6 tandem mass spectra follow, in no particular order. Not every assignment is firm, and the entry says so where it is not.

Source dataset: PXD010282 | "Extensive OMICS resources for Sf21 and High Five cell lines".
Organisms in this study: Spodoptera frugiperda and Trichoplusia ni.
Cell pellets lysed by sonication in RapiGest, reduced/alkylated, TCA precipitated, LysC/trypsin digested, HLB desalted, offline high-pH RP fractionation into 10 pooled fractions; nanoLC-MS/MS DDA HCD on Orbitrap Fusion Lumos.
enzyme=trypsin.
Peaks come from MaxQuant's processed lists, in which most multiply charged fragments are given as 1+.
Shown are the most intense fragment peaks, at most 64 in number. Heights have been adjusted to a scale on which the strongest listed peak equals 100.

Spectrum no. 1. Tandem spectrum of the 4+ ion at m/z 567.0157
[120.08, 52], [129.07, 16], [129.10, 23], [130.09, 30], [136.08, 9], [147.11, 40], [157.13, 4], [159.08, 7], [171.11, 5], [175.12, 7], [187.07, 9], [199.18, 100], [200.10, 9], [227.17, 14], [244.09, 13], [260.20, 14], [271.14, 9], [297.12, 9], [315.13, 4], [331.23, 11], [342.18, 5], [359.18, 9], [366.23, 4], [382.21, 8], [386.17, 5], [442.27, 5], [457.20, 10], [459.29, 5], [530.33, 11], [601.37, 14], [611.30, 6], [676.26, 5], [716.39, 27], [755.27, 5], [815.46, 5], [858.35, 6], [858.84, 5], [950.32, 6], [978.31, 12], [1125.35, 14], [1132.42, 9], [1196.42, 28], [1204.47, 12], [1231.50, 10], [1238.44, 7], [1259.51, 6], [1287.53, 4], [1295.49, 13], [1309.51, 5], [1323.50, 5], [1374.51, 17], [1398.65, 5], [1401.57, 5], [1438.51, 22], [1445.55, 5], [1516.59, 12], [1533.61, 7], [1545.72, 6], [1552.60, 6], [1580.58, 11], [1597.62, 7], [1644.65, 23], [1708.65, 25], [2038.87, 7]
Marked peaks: Imm-F (120.08) | int GA (129.07) | y1-H2O (129.10) | y1-NH3 (130.09) | y1 (147.11) | int AD-CO (159.08) | int IG (171.11) | int AD (187.07) | a2 (199.18) | int AQ (200.10) | b2 (227.17) | int GAD (244.09) | y2 (260.20) | int AAQ (271.14) | int GADA (315.13) | y3 (331.23) | int AAQA (342.18) | int DAAQ (386.17) | y4-NH3 (442.27) | y4 (459.29) | y5 (530.33) | y6 (601.37) | y7 (716.39) | y8 (815.46) | b11 (1204.47) | b12-CH4SO (1287.53) | y13-CH4SO (1398.65) | y14-CH4SO (1545.72) | y19 (2038.87)
Peptide: LIGADADFFSEM[Oxidation]VVDAAQAIK, carrying a calcium ion in place of two protons (+37.947 Da) at an undetermined site
Estimated probability: 90%
Observed mass: 2264.034 Da

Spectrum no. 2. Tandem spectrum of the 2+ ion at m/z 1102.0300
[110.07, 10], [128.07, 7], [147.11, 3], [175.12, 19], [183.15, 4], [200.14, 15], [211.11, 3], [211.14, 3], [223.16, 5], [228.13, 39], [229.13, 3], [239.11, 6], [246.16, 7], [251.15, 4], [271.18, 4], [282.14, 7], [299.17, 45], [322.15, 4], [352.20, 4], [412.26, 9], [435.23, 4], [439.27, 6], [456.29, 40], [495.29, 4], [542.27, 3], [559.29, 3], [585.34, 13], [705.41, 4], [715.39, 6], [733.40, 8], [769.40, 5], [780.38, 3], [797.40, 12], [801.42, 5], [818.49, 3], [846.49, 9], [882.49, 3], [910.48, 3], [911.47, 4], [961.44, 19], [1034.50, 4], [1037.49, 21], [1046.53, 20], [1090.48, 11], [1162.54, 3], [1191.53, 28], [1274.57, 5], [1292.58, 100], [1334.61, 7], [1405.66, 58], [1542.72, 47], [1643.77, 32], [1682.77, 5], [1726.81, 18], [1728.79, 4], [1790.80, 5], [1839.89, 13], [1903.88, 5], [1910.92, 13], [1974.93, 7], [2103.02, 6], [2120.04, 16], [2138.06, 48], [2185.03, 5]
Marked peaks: Imm-H (110.07) | y1 (175.12) | int PI-CO (183.15) | a2 (200.14) | b2-NH3 (211.11) | int PI (211.14) | int HI-CO (223.16) | b2 (228.13) | b2 iso1 (229.13) | int TH (239.11) | y2 (246.16) | int HI (251.15) | a3 (271.18) | b3-NH3 (282.14) | b3 (299.17) | int THI (352.20) | b4 (412.26) | y4-NH3 (439.27) | y4 (456.29) | b5-CH4SO (495.29) | b5-NH3 (542.27) | b5 (559.29) | y5 (585.34) | b7-CH4SO (733.40) | a7 (769.40) | b7 (797.40) | y7 (801.42) | a8 (882.49) | b8 (910.48) | y8 (961.44) | y9 (1090.48) | y10 (1191.53) | y11-H2O (1274.57) | y11 (1292.58) | y12 (1405.66) | y13 (1542.72) | y14 (1643.77) | b15-CH4SO (1682.77) | y15-CH4SO (1726.81) | y15 (1790.80) | y16-CH4SO (1839.89) | y16 (1903.88) | y17-CH4SO (1910.92) | y17 (1974.93)
Peptide: NLALM[Oxidation]THITTEC[Carbamidomethyl]SEEPIAR isolated at M+1
Estimated probability: 99%
Modified residues: oxidation on M5 and carbamidomethylation on C12; Monoisotopic mass: 2201.0457 Da; Observed mass: 2202.045 Da (M+1 peak)

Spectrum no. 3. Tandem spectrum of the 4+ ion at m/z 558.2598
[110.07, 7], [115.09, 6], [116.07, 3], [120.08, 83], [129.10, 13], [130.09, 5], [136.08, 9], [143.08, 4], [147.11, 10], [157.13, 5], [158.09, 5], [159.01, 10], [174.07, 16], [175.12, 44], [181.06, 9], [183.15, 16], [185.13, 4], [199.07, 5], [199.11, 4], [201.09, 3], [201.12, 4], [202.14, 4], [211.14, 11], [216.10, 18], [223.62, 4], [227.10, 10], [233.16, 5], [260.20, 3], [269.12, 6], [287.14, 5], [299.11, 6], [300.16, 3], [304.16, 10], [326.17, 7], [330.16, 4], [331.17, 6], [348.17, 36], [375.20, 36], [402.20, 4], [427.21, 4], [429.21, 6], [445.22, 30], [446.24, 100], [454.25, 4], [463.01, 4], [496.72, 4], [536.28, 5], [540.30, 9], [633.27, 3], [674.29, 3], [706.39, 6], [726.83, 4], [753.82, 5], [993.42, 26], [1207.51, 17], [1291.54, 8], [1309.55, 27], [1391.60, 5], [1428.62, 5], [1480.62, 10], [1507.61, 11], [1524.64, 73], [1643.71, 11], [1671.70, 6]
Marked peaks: int AA-CO (115.09) | Imm-F (120.08) | int AA (143.08) | int LA-CO (157.13) | y1-NH3 (158.09) | y1 (175.12) | int LA (185.13) | b2-NH3 (199.07) | int PE-CO (199.11) | int AE (201.09) | int LS (201.12) | b2 (216.10) | y4++ (223.62) | int PE (227.10) | y2-NH3 (287.14) | y2 (304.16) | int PEV (326.17) | y3 (375.20) | y7-H2O++ (402.20) | y4-NH3 (429.21) | y4 (446.24) | y6 (706.39) | b9 (993.42) | b11 (1207.51) | b12-NH3 (1291.54) | b13-H2O (1391.60) | b14-NH3 (1507.61) | b14 (1524.64) | a15 (1643.71) | b15 (1671.70)
Peptide: SQPEVVLSDVDTTDFLAAER with a calcium ion in place of two protons (+37.947 Da) (unlocalised)
Estimated probability: 40%
Observed mass: 2229.010 Da

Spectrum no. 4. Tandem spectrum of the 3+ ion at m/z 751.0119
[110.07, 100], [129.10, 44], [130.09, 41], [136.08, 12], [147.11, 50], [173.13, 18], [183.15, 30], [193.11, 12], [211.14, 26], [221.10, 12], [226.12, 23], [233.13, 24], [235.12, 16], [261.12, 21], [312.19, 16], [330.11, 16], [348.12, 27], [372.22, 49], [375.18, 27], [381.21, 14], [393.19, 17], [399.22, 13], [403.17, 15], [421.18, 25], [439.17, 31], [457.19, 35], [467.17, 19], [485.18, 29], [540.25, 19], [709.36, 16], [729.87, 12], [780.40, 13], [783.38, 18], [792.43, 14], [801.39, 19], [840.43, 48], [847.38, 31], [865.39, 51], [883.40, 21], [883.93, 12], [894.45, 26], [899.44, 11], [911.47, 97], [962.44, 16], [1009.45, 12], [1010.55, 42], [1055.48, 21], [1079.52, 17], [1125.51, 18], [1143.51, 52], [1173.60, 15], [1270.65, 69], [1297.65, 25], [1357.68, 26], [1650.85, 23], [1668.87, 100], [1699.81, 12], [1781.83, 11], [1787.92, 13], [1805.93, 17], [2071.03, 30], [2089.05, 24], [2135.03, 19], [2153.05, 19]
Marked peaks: Imm-H (110.07) | y1-H2O (129.10) | y1-NH3 (130.09) | Imm-Y (136.08) | y1 (147.11) | int PL-CO (183.15) | int PL (211.14) | int PQ (226.12) | int PY-CO (233.13) | int HP (235.12) | int PY (261.12) | int PLT (312.19) | b3-H2O (330.11) | b3 (348.12) | y3 (372.22) | int PLTS (399.22) | b4-CH4SO (421.18) | a4 (457.19) | b4-H2O (467.17) | b4 (485.18) | y14-H3PO4++ (729.87) | y8-H3PO4 (840.43) | b8-H2O (865.39) | b8 (883.40) | y16++ (883.93) | y9-H3PO4 (911.47) | b9-H2O (962.44) | y9 (1009.45) | y10-H3PO4 (1010.55) | b10-CH4SO (1079.52) | b10 (1143.51) | y11-H3PO4 (1173.60) | y12-H3PO4 (1270.65) | y13-H3PO4 (1357.68) | y16-H3PO4 (1668.87) | b17-H3PO4 (1781.83) | y17-H3PO4 (1805.93)
Peptide: EAM[Oxidation]HPLTSPYVAGDRAS[Phospho]PQK
Estimated probability: 90%
Modified residues: oxidation on M3 and phosphorylation on S17; Monoisotopic mass: 2250.0140 Da; Observed mass: 2250.014 Da

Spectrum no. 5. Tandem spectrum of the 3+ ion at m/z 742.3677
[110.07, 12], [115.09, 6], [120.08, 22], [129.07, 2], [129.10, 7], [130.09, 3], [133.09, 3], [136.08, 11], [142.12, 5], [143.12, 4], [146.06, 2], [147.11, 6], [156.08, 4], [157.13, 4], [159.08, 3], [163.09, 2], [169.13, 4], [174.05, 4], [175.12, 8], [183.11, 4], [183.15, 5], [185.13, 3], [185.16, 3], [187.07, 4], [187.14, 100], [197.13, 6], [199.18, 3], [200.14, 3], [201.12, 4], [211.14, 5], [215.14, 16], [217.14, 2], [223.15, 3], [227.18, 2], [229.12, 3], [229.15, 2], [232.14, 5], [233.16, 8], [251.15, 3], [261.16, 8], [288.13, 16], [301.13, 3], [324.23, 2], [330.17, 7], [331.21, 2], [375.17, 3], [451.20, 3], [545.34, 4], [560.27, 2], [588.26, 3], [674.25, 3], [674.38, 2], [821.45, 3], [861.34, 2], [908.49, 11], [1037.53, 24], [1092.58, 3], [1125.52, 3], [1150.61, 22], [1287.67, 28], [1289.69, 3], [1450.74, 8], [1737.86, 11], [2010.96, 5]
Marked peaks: Imm-H (110.07) | Imm-F (120.08) | Imm-Y (136.08) | int AS (159.08) | y1 (175.12) | int DA (187.07) | a2 (187.14) | b2-H2O (197.13) | int ID-CO (201.12) | b2 (215.14) | int HI-CO (223.15) | int ID (229.12) | y2 (232.14) | int HI (251.15) | int PW[Trp->Kynurenin] (288.13) | int YH (301.13) | b3 (330.17) | y3 (331.21) | int PW[Trp->Kynurenin]Y (451.20) | y5 (545.34) | int PW[Trp->Kynurenin]YH (588.26) | y6 (674.38) | y7 (821.45) | y8 (908.49) | y9 (1037.53) | y10 (1150.61) | y11 (1287.67) | y12 (1450.74) | y14 (1737.86) | y17 (2010.96)
Peptide: TIDASPW[Trp->Kynurenin]YHIESFETLVGR
Estimated probability: 85%
Modified residues: oxidation to kynurenine on W7; Monoisotopic mass: 2224.0800 Da; Observed mass: 2224.081 Da

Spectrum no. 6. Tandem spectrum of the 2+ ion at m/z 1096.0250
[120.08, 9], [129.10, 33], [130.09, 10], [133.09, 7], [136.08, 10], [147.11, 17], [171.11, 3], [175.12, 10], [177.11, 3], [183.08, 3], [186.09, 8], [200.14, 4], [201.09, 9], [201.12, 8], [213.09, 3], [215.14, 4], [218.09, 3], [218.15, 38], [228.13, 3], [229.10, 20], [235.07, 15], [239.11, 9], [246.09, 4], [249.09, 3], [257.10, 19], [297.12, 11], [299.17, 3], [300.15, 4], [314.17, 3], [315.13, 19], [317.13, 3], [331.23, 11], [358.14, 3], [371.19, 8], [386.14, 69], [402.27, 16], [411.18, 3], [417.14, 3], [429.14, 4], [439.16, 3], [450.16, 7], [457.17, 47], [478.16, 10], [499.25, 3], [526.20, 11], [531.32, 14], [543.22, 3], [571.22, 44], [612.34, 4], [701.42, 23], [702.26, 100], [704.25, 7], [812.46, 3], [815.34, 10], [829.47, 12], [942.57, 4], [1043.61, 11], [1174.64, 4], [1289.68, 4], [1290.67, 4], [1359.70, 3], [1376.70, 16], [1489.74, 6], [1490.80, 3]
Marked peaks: y1-H2O (129.10) | y1-NH3 (130.09) | y1 (147.11) | int GI (171.11) | int EA-H2O (183.08) | int AN (186.09) | y2-H2O (200.14) | int EA (201.09) | y2-NH3 (201.12) | int TL (215.14) | int NM-CO (218.09) | y2 (218.15) | a2 (229.10) | int NM (246.09) | b2 (257.10) | int EAN-H2O (297.12) | int LQG (299.17) | int GIE (300.15) | int IEA (314.17) | int EAN (315.13) | int ANM (317.13) | y3 (331.23) | a3 (358.14) | int GIEA (371.19) | b3 (386.14) | y4 (402.27) | b4-H2O (439.16) | b4 (457.17) | y5 (531.32) | a5 (543.22) | b5 (571.22) | y7 (701.42) | b6 (702.26) | y8-NH3 (812.46) | b7 (815.34) | y8 (829.47) | y9 (942.57) | y10 (1043.61) | y11 (1174.64) | y12 (1289.68) | y13-NH3 (1359.70) | y13 (1376.70)
Peptide: C[Pyro-carbamidomethyl]IEANMLSDMTLQGIEAIAK
Estimated probability: 75%
Observed mass: 2190.035 Da